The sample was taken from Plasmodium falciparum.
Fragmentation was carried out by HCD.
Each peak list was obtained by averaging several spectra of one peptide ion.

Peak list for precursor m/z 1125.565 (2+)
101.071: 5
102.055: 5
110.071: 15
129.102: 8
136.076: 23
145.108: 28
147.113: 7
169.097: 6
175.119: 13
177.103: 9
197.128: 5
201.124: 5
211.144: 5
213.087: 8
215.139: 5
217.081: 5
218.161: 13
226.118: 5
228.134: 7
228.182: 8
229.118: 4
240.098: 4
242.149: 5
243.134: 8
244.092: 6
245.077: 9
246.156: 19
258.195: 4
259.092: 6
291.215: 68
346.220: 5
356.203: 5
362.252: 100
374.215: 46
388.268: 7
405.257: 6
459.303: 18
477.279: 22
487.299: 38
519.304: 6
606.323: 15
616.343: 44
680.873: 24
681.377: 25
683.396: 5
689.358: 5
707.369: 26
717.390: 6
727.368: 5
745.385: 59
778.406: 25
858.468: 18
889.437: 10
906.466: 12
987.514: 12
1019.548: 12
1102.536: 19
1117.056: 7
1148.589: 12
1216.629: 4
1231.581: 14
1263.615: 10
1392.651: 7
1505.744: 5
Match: [iTRAQ4plex]-TQLEELEDELQATEDAK[iTRAQ4plex]
Match confidence: confident, 99%
Elemental formula: C89[13C]6H156N22[15N]2O38; Calculated mass: 2249.1154 Da; Backbone bonds with an ion: 16 of 16; Order not shown by the fragments: none
Identified fragments:
362.252: y2
291.215: y1
745.385: b5
374.215: b2
616.343: b4
487.299: b3
145.108: whole tag
707.369: y5
778.406: y6
477.279: y3
1102.536: b8
246.156: b1
858.468: b6
459.303: a3
606.323: y4
1231.581: b9
218.161: a1
906.466: y7
1148.589: y9
1019.548: y8
987.514: b7
889.437: y7-NH3
1263.615: y10
245.077: int ED
243.134: int LE
1117.056: parent-NH3^2+
1392.651: y11
259.092: int EE
717.390: a5
101.071: Imm-Q
102.055: Imm-E
215.139: int LE-CO
1505.744: y12
727.368: b5-H2O
689.358: y5-H2O
356.203: b2-H2O
242.149: int QL
346.220: a2
217.081: int ED-CO